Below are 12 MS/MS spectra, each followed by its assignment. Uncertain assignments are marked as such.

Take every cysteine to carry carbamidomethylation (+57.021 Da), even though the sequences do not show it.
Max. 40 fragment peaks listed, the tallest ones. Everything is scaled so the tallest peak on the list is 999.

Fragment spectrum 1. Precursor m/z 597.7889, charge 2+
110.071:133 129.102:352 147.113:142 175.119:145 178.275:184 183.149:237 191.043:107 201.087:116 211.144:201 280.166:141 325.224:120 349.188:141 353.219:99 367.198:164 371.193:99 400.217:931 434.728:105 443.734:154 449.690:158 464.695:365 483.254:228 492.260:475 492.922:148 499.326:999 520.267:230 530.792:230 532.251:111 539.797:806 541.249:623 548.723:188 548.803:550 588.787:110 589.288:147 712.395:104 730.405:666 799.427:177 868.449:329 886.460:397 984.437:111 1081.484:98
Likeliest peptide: LPSS(ph)PLGCRK (prob. 99%)
Peak assignments: 400.217 y(7)-H3PO4 2+, 730.405 y(6), 541.249 y(9) 2+, 548.803 precursor-H3PO4 2+, 492.260 y(9)-H3PO4 2+, 886.460 y(8)-H3PO4, 129.102 y(1)-H2O, 183.149 a(2), 520.267 y(4), 211.144 b(2), 799.427 y(7)-H3PO4, 367.198 b(4)-H3PO4, 443.734 y(8)-H3PO4 2+, 589.288 precursor-H2O 2+ 13C, 147.113 y(1), 280.166 b(3)-H2O, 984.437 y(8), 588.787 precursor-H2O 2+, 1081.484 y(9)

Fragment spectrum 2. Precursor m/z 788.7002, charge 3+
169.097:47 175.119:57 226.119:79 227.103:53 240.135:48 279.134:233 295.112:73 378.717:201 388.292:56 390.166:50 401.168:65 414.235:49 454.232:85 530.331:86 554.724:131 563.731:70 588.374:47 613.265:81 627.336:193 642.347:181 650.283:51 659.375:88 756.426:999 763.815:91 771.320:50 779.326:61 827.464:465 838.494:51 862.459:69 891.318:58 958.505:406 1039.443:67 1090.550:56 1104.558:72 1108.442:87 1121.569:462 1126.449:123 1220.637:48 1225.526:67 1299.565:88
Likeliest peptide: unassigned

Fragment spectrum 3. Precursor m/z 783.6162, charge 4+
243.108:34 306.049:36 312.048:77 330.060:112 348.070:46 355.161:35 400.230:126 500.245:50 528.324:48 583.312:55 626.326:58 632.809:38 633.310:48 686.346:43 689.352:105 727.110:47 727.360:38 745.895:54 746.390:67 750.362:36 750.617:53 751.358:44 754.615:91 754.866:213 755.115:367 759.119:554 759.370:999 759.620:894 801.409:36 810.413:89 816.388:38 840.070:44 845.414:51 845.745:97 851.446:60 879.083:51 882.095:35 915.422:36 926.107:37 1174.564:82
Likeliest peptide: no confident match

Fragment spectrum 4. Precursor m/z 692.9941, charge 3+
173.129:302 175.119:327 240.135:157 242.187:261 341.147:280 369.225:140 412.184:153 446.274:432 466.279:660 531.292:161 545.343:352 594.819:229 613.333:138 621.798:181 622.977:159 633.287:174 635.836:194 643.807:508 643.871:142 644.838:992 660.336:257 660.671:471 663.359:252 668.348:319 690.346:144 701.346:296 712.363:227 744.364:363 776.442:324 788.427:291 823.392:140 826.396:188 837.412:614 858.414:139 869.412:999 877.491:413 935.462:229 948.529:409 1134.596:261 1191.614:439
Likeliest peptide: LKSYS(ph)EPEKM(ox)NEVGLTR (prob. 90%); else LKS(ph)YSEPEKM(ox)NEVGLTR (prob. 5%)
Peak assignments under the best match: 869.412 y(15)-H3PO4 2+, 660.671 precursor-H3PO4 3+ 13C, 446.274 y(4), 744.364 y(13)-H3PO4 2+, 545.343 y(5), 175.119 y(1), 701.346 y(12)-NH3 2+, 788.427 y(7), 242.187 b(2), 660.336 precursor-H3PO4 3+, 935.462 y(8), 690.346 b(6)-H3PO4

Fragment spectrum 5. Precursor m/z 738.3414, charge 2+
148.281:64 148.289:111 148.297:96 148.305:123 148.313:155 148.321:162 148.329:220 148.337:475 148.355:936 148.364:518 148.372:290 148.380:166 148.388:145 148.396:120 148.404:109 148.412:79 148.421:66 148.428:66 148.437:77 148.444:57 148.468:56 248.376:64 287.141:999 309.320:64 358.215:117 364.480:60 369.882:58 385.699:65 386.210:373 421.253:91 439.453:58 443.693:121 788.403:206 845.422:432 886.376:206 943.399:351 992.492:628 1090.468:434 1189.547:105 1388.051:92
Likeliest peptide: no reliable match

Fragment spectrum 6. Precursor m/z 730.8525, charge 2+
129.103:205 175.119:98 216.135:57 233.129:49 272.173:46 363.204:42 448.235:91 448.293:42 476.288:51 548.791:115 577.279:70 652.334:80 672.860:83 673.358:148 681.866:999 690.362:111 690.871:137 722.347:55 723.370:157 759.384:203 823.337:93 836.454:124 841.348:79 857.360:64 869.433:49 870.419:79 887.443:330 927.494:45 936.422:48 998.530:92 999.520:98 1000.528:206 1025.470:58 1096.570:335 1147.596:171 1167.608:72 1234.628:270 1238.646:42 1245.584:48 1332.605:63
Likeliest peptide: KSFLQS(ph)LECLR (prob. 99%)
Peak assignments: 681.866 precursor-H3PO4 2+, 887.443 y(7)-H3PO4, 1234.628 y(10)-H3PO4, 1000.528 y(8)-H3PO4, 759.384 y(6)-H3PO4, 1147.596 y(9)-H3PO4, 690.362 y(5), 175.119 y(1), 448.235 y(3), 577.279 y(4), 857.360 y(6), 1332.605 y(10), 216.135 b(2), 722.347 precursor-NH3 2+, 476.288 b(4), 1245.584 y(9), 448.293 a(4), 363.204 b(3)

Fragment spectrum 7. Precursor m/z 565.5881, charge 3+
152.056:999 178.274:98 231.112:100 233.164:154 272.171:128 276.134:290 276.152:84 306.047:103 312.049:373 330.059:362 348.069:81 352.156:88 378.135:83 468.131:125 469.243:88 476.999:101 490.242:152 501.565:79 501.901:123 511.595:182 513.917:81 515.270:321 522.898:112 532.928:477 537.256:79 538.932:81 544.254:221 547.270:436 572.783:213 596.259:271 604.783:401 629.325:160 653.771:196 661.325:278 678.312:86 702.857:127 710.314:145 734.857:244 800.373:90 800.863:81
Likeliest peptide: GAFIDHRPSM(ox)S(ph)QPR (prob. 85%); else GAFIDHRPS(ph)M(ox)SQPR (prob. 15%)
Peak assignments under the best match: 532.928 precursor-H3PO4 3+, 547.270 y(9)-H3PO4 2+, 604.783 y(10)-H3PO4 2+, 276.134 b(3), 661.325 y(11)-H3PO4 2+, 596.259 y(9) 2+, 734.857 y(12)-H3PO4 2+, 544.254 precursor-CH4SO 3+, 653.771 y(10) 2+, 710.314 y(11) 2+, 272.171 y(2), 522.898 y(12) 3+, 800.373 y(7)-H3PO4, 678.312 y(11)-CH4SO 2+

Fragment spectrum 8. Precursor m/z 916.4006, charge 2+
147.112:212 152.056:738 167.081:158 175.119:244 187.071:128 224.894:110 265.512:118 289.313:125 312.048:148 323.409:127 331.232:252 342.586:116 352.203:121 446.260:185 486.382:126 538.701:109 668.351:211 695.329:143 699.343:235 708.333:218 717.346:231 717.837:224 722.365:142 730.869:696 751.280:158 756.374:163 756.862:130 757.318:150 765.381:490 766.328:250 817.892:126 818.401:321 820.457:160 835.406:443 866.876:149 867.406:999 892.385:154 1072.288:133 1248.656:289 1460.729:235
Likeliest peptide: unknown

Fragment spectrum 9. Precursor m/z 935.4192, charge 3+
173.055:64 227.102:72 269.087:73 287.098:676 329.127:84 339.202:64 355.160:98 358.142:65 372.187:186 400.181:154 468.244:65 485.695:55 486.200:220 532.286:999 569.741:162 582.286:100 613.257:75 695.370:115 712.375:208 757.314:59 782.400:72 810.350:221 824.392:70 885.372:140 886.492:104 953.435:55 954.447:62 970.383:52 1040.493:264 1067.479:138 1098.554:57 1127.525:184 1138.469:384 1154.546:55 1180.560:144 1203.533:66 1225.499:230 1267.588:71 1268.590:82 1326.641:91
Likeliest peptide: unassigned

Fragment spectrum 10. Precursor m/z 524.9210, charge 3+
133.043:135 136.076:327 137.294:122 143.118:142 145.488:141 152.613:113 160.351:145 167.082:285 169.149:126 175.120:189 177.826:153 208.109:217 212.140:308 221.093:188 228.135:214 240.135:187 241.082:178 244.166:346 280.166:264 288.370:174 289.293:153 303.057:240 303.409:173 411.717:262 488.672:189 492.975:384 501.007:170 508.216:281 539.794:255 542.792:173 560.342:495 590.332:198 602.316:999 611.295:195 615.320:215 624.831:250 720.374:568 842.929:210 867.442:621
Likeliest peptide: no reliable match

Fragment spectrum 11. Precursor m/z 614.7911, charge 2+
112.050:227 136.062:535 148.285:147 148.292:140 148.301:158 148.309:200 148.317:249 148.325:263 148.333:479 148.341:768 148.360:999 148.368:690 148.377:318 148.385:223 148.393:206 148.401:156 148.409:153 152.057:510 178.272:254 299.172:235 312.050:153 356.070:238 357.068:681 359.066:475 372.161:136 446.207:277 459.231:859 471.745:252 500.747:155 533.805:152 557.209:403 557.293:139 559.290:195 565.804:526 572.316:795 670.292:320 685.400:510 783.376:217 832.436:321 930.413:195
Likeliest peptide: no peptide assigned

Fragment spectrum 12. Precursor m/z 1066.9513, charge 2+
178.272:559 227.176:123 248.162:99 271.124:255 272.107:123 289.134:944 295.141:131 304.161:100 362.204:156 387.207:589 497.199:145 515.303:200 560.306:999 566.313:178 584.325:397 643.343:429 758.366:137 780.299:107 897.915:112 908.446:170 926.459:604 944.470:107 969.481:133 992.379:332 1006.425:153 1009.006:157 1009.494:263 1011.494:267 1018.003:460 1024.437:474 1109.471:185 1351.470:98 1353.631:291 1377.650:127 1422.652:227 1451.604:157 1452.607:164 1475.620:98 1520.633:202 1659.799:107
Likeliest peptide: ILCKS(ph)PQSDPADT(ph)PTNTK (prob. 99%)
Peak assignments: 560.306 y(5), 289.134 int. CK, 926.459 y(9)-H3PO4, 387.207 b(3), 1024.437 y(9), 643.343 y(6)-H3PO4, 584.325 b(5)-H3PO4, 1353.631 y(13)-H3PO4, 1011.494 b(9)-H3PO4, 1520.633 y(14)-H3PO4, 515.303 b(4), 1109.471 b(9), 1452.607 y(13) 13C, 1451.604 y(13), 362.204 y(3), 1006.425 y(9)-H2O, 758.366 y(7)-H3PO4, 227.176 b(2), 248.162 y(2), 1475.620 b(13)-H3PO4

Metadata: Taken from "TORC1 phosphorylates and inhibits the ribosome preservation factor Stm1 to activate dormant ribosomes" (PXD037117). The study covers Saccharomyces cerevisiae and Homo sapiens. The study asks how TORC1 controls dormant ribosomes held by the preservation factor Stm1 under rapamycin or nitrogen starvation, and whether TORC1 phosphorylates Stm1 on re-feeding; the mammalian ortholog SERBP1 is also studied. The peptides were measured on Orbitrap Fusion Lumos.